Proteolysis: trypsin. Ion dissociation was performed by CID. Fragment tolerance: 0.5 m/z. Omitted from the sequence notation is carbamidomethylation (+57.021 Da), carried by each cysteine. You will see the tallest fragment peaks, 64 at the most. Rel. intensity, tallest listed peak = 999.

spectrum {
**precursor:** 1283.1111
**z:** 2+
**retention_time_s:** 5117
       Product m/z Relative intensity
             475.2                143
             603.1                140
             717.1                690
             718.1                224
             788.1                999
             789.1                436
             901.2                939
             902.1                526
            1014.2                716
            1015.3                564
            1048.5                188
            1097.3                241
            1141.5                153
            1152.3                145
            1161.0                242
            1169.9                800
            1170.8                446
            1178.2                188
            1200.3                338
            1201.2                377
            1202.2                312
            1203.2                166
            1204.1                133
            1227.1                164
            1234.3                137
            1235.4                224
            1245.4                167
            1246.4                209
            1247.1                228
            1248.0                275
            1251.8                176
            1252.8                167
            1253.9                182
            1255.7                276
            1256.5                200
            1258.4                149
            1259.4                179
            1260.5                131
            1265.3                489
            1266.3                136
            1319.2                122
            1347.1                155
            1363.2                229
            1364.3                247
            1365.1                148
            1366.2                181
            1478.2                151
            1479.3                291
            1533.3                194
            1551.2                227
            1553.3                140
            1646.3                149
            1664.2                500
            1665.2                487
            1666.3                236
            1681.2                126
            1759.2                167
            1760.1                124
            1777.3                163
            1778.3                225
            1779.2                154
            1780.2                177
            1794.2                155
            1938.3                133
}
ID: LIGWGTSADGEDYWLLANQWNR
Reliability: 99%
Other candidates: none
Elemental formula: C117H165N31O35
Calculated monoisotopic mass: 2564.2084 Da
Error: -0.3 ppm
Backbone bonds with an ion: 7 of 21
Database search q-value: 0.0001
Precursor neutral mass: 2564.208 Da
Order taken from the database: W4-Y13, Q19-R22
Peak assignments: 603.1 y4, 717.1 y5 +N, 788.1 y6 +A, 1014.2 y8 +LL, 1200.3 y9 +W, 1141.5 y19^2, 1169.9 y20^2 +G, 901.2 y7 or b9, 718.1 y5 iso1, 789.1 y6 iso1, 1015.3 y8 iso1